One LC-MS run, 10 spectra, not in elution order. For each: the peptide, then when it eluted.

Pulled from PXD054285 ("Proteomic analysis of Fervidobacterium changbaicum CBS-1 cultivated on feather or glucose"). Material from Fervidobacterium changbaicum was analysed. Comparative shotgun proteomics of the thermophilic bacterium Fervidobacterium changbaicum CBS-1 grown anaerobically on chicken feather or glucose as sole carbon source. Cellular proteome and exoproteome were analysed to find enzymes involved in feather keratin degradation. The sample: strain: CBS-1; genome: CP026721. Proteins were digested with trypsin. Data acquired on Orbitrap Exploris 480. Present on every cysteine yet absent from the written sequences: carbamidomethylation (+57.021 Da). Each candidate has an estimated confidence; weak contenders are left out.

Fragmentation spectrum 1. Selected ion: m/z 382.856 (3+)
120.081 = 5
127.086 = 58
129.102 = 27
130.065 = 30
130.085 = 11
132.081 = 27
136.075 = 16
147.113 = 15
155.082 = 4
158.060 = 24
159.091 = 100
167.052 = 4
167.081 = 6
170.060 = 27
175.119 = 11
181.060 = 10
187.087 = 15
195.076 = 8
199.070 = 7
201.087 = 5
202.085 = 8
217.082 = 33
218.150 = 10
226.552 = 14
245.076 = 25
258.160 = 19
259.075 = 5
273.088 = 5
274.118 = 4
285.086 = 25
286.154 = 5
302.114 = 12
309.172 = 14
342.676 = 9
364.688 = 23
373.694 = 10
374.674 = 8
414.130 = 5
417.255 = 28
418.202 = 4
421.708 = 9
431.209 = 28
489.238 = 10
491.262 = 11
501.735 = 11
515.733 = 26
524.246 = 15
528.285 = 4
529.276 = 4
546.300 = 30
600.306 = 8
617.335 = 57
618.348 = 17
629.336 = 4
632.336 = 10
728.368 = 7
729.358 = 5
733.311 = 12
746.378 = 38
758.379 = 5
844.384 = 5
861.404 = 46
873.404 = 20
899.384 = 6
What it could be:
#1 VWDEAENRK (confidence 0.99)
Fragment annotation:
mz,ion
147.113,y(1)
417.255,y(3)
546.300,y(4)
617.335,y(5)
309.172,y(5)++
746.378,y(6)
373.694,y(6)++
861.404,y(7)
431.209,y(7)++
524.246,y(8)++
286.154,b(2)
129.102,y(1)-H2O
130.085,y(1)-NH3
528.285,y(4)-H2O
529.276,y(4)-NH3
600.306,y(5)-NH3
728.368,y(6)-H2O
729.358,y(6)-NH3
364.688,y(6)-H2O++
844.384,y(7)-NH3
515.733,y(8)-NH3++
258.160,a(2)
201.087,int(EA)
217.082,int(DE-CO)
245.076,int(DE)
274.118,int(WD-CO)
302.114,int(WD)
159.091,immonium W
Eluted at 16.9 min

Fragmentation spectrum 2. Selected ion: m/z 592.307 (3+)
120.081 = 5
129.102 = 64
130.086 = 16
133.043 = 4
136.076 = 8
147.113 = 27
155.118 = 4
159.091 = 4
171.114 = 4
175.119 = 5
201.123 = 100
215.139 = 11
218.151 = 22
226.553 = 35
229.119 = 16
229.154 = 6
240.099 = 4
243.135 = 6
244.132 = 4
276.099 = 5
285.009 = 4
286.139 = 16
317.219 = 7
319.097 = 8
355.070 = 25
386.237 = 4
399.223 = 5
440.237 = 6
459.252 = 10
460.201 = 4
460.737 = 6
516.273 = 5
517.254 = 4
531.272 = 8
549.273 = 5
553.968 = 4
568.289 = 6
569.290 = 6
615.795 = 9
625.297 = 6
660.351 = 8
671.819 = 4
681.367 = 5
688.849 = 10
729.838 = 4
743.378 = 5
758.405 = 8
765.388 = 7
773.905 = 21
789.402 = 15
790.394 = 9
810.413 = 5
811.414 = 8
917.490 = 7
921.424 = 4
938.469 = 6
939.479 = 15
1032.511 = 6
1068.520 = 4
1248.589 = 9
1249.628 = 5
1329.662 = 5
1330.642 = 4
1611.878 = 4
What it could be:
#1 DIGLKSEDKEDEVVAK (confidence 0.99)
Fragment annotation:
mz,ion
147.113,y(1)
218.151,y(2)
317.219,y(3)
660.351,y(6)
789.402,y(7)
917.490,y(8)
459.252,y(8)++
1032.511,y(9)
1248.589,y(11)
688.849,y(12)++
773.905,y(14)++
516.273,y(14)+++
553.968,y(15)+++
229.119,b(2)
286.139,b(3)
399.223,b(4)
615.795,b(11)++
729.838,b(13)++
129.102,y(1)-H2O
130.086,y(1)-NH3
765.388,y(14)-NH3++
549.273,b(10)-H2O++
201.123,a(2)
171.114,int(IG)
386.237,int(GLKS)
460.201,int(KSED)
Eluted at 33.3 min

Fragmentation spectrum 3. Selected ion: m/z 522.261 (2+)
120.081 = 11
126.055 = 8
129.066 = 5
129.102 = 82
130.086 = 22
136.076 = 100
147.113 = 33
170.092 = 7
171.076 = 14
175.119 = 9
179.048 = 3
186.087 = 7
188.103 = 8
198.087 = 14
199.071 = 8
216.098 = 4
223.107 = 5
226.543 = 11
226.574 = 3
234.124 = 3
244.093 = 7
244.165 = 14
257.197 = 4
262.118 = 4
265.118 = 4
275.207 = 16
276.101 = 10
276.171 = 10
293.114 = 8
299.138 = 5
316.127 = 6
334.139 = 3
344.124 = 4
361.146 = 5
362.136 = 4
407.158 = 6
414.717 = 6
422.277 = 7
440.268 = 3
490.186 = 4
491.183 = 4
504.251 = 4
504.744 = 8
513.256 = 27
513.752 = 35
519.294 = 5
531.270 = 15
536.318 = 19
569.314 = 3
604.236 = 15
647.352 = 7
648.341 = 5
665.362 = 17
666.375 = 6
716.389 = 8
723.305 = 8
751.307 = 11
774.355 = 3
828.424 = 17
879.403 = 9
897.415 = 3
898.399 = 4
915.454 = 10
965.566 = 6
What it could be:
#1 QSYENFKK (confidence 0.99)
Fragment annotation:
mz,ion
147.113,y(1)
275.207,y(2)
422.277,y(3)
536.318,y(4)
665.362,y(5)
828.424,y(6)
414.717,y(6)++
915.454,y(7)
216.098,b(2)
897.415,b(7)
129.102,y(1)-H2O
130.086,y(1)-NH3
257.197,y(2)-H2O
519.294,y(4)-NH3
647.352,y(5)-H2O
648.341,y(5)-NH3
198.087,b(2)-H2O
199.071,b(2)-NH3
361.146,b(3)-H2O
362.136,b(3)-NH3
604.236,b(5)-H2O
751.307,b(6)-H2O
879.403,b(7)-H2O
188.103,a(2)
513.256,p-H2O++
513.752,p-NH3++
234.124,int(NF-CO)
244.093,int(EN)
262.118,int(NF)
265.118,int(YE-CO)
276.171,int(FK)
293.114,int(YE)
407.158,int(YEN)
120.081,immonium F
136.076,immonium Y
Eluted at 16.5 min

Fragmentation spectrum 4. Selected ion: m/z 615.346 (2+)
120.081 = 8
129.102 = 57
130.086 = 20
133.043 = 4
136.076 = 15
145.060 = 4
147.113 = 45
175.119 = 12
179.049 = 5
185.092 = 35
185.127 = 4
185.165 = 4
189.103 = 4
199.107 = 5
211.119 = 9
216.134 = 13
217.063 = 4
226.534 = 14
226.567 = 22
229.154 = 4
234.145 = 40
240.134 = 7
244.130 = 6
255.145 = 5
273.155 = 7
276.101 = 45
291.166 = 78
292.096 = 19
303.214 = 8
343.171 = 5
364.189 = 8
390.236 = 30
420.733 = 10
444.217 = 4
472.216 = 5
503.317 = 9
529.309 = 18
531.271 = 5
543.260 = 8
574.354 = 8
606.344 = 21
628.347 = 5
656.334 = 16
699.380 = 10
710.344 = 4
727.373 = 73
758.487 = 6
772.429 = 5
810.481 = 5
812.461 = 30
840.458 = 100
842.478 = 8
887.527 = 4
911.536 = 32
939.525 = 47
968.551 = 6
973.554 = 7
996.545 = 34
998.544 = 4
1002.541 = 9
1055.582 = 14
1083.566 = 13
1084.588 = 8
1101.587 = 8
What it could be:
#1 ARDEALALVGSK (confidence 0.99)
Fragment annotation:
mz,ion
147.113,y(1)
234.145,y(2)
291.166,y(3)
390.236,y(4)
503.317,y(5)
574.354,y(6)
758.487,y(8)
887.527,y(9)
1002.541,y(10)
343.171,b(3)
472.216,b(4)
543.260,b(5)
656.334,b(6)
727.373,b(7)
364.189,b(7)++
840.458,b(8)
420.733,b(8)++
939.525,b(9)
996.545,b(10)
1083.566,b(11)
129.102,y(1)-H2O
130.086,y(1)-NH3
216.134,y(2)-H2O
273.155,y(3)-H2O
211.119,b(2)-NH3
710.344,b(7)-NH3
444.217,a(4)
699.380,a(7)
812.461,a(8)
911.536,a(9)
968.551,a(10)
1055.582,a(11)
606.344,p-H2O++
145.060,int(GS)
185.127,int(AL)
244.130,int(VGS)
Eluted at 37.5 min

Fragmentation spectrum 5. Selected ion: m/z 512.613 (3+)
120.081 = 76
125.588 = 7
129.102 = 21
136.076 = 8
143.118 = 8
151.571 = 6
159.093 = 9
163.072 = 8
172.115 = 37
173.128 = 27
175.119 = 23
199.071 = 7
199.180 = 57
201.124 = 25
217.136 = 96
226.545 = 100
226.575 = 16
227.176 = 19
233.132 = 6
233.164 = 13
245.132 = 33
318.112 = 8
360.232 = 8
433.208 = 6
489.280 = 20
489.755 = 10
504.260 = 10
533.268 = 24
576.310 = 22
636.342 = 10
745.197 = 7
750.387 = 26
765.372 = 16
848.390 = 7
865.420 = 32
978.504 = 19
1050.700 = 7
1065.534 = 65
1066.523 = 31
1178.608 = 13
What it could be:
#1 MIIISLDNFEGKR (confidence 0.99)
Fragment annotation:
mz,ion
175.119,y(1)
360.232,y(3)
489.280,y(4)
636.342,y(5)
750.387,y(6)
865.420,y(7)
433.208,y(7)++
978.504,y(8)
489.755,y(8)++
1065.534,y(9)
533.268,y(9)++
1178.608,y(10)
245.132,b(2)
848.390,y(7)-NH3
217.136,a(2)
173.128,int(IS-CO)
199.180,int(II-CO)
201.124,int(IS)
227.176,int(II)
120.081,immonium F
Eluted at 77.2 min

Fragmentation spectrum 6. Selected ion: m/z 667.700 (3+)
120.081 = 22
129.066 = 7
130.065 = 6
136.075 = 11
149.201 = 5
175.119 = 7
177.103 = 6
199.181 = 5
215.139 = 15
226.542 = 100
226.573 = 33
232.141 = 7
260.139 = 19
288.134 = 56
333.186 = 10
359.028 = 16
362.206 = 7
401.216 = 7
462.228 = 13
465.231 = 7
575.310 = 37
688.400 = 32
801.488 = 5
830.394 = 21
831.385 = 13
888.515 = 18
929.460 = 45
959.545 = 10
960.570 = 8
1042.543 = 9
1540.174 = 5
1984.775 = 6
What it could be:
#1 KAEISDADVIASLILETGR (confidence 0.99)
Fragment annotation:
mz,ion
175.119,y(1)
232.141,y(2)
333.186,y(3)
462.228,y(4)
575.310,y(5)
688.400,y(6)
801.488,y(7)
888.515,y(8)
959.545,y(9)
830.394,b(8)
929.460,b(9)
465.231,b(9)++
1042.543,b(10)
Eluted at 97.7 min

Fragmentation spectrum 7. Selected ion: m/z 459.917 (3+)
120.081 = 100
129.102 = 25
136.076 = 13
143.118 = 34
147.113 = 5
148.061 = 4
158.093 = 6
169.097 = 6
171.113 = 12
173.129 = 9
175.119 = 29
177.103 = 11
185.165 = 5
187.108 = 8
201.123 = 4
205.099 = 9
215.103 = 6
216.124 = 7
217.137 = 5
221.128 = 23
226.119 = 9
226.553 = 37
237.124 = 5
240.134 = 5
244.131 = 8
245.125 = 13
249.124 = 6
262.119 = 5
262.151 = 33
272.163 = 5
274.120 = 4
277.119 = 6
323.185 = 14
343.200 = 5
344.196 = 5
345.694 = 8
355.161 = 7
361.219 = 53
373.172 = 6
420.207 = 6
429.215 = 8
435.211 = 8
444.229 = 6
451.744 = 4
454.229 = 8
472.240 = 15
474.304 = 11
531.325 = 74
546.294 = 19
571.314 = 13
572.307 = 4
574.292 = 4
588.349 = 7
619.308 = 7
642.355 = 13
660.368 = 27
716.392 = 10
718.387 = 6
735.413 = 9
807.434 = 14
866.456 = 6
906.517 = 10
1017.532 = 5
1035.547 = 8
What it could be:
#1 VDKEVFEGLVSR (confidence 0.99)
Fragment annotation:
mz,ion
175.119,y(1)
262.151,y(2)
361.219,y(3)
474.304,y(4)
531.325,y(5)
660.368,y(6)
807.434,y(7)
1035.547,y(9)
215.103,b(2)
343.200,b(3)
472.240,b(4)
571.314,b(5)
1017.532,b(9)
158.093,y(1)-NH3
245.125,y(2)-NH3
344.196,y(3)-NH3
642.355,y(6)-H2O
454.229,b(4)-H2O
187.108,a(2)
143.118,int(GL-CO)
171.113,int(GL)
244.131,int(DK)
249.124,int(FE-CO)
277.119,int(FE)
355.161,int(DKE-H2O)
373.172,int(DKE)
120.081,immonium F
Eluted at 56.8 min

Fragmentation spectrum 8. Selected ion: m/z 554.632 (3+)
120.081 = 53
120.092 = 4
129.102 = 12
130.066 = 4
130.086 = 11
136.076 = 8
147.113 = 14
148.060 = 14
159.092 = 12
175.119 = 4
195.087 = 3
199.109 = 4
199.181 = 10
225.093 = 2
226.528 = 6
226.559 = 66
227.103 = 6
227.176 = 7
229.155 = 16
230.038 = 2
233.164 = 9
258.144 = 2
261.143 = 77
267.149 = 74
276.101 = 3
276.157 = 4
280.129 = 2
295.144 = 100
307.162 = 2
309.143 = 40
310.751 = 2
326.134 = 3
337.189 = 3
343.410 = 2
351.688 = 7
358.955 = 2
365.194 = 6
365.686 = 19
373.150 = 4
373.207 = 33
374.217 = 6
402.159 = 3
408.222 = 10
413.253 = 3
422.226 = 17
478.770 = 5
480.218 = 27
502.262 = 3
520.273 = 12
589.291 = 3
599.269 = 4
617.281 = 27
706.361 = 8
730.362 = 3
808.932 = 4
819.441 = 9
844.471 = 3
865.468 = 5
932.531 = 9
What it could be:
#1 HGGIDHILIWFPEK (confidence 0.99)
Fragment annotation:
mz,ion
147.113,y(1)
276.157,y(2)
373.207,y(3)
520.273,y(4)
706.361,y(5)
819.441,y(6)
932.531,y(7)
195.087,b(2)
365.194,b(4)
480.218,b(5)
617.281,b(6)
309.143,b(6)++
730.362,b(7)
365.686,b(7)++
422.226,b(8)++
478.770,b(9)++
129.102,y(1)-H2O
130.086,y(1)-NH3
258.144,y(2)-H2O
130.066,y(2)-NH3++
502.262,y(4)-H2O
599.269,b(6)-H2O
413.253,int(LIW)
120.081,immonium F
159.092,immonium W
Eluted at 78.9 min

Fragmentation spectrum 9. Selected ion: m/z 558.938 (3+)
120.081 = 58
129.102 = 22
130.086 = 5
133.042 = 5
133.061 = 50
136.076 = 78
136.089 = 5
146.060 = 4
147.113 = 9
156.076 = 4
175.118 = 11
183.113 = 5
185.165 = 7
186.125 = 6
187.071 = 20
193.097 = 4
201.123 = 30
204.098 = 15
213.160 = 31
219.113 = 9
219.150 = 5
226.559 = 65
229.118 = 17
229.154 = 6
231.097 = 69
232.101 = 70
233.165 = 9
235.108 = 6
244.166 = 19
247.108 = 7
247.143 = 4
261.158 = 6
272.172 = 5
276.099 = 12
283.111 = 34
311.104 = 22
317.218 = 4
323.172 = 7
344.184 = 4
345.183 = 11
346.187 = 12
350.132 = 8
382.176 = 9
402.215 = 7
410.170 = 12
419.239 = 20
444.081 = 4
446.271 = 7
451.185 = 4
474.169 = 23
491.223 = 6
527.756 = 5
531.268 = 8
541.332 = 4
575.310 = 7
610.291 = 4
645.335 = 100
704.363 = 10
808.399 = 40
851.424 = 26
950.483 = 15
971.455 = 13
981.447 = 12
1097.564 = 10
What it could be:
#1 VEEGYFVFEEGKNK (confidence 0.99)
Fragment annotation:
mz,ion
147.113,y(1)
261.158,y(2)
446.271,y(4)
575.310,y(5)
704.363,y(6)
851.424,y(7)
950.483,y(8)
1097.564,y(9)
229.118,b(2)
971.455,b(8)
129.102,y(1)-H2O
130.086,y(1)-NH3
201.123,a(2)
350.132,int(EGY)
120.081,immonium F
136.076,immonium Y
Another precursor seems to contribute: M[+15.9949]YYPEPFR/2 at m/z 559.75, with y(1) 175.118, b(2) 311.104, y(3) 419.239, b(3) 474.169, y(5) 645.335, y(6) 808.399
Eluted at 56.4 min

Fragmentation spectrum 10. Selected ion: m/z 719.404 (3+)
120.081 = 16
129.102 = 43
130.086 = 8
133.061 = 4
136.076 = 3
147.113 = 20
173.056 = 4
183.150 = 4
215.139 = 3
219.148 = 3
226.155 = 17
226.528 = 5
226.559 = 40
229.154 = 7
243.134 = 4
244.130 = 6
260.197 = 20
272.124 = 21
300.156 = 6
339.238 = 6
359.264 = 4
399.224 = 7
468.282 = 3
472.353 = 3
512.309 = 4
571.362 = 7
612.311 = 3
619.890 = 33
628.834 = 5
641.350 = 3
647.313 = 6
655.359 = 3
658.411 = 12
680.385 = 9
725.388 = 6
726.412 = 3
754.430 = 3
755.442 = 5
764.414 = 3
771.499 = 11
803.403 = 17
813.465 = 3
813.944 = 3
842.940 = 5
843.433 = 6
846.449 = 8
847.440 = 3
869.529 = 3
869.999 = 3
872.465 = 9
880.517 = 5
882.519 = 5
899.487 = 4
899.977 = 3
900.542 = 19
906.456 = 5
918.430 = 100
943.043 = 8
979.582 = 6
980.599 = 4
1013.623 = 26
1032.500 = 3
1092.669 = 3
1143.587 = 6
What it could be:
#1 DGVFLDRDPKLEIGELVLK (confidence 0.99)
Fragment annotation:
mz,ion
147.113,y(1)
260.197,y(2)
359.264,y(3)
472.353,y(4)
658.411,y(6)
771.499,y(7)
900.542,y(8)
1013.623,y(9)
571.362,y(10)++
619.890,y(11)++
943.043,y(16)++
173.056,b(2)
272.124,b(3)
647.313,b(6)
803.403,b(7)
918.430,b(8)
1143.587,b(10)
628.834,b(11)++
842.940,b(15)++
129.102,y(1)-H2O
130.086,y(1)-NH3
882.519,y(8)-H2O
244.130,a(3)
215.139,int(LE-CO)
226.155,int(PK)
243.134,int(LE)
300.156,int(EIG)
339.238,int(PKL)
399.224,int(GELV)
468.282,int(PKLE)
120.081,immonium F
Eluted at 87.8 min